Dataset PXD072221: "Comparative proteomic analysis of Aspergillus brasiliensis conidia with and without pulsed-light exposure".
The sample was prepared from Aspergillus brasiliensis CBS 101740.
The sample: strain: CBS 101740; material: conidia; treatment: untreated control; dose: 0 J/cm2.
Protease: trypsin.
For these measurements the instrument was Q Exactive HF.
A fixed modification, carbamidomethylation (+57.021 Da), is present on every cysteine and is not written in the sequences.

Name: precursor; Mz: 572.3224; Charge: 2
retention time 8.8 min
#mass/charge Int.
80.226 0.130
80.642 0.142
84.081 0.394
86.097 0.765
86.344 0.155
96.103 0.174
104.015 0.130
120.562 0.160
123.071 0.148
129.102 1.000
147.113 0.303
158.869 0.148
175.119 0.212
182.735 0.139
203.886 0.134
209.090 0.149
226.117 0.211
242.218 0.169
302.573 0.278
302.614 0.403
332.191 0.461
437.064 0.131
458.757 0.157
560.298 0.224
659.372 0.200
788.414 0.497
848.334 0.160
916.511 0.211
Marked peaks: {"imm K-17": 84.081, "imm L/I": 86.097, "y1-18": 129.102, "y1": 147.113, "y3": 332.191, "y8^2+": 458.757, "y5": 560.298, "y6": 659.372, "y7": 788.414, "y8": 916.511}
First choice: INKEVIDGQK
Confidence in the match: 99%
Mods: none; Calculated mass: 1142.6295 Da; Precursor error: +0.6 ppm; Backbone bonds with an ion: 6 of 9; Protein: Alanine--tRNA ligase (ALA1, A0A1L9UII1); Position in protein: 875-884